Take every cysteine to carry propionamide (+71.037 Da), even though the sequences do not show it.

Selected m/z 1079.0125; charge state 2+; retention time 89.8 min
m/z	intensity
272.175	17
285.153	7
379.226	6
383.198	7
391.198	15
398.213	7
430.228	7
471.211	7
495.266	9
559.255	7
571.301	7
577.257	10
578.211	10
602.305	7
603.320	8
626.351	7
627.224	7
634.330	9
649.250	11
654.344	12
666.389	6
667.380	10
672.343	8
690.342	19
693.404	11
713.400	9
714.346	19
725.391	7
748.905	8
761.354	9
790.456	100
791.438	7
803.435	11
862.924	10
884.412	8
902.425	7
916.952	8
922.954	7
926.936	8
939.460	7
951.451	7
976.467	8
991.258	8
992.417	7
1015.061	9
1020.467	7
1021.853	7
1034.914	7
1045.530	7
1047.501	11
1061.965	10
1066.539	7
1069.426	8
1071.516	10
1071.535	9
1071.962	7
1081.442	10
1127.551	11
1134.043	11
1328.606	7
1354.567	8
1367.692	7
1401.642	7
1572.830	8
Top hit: AM[Oxidation]SIASILTNTM[Oxidation]EELEESR
Match confidence: 0.60
Marked peaks:
- b7, 690.342
- y3, 391.198
- b8, 803.435
- b6, 577.257
- b7-18, 672.343
- y11, 1354.567
- b6-18, 559.255

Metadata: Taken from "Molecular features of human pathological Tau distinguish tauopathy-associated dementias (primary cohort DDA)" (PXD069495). Origin (species): Homo sapiens. Sample conditions: material: cerebral cortex; clinical group: chronic traumatic encephalopathy; extract: sarkosyl-insoluble fraction. Proteolysis: trypsin. The mass spectrometer used for acquisition was timsTOF Pro.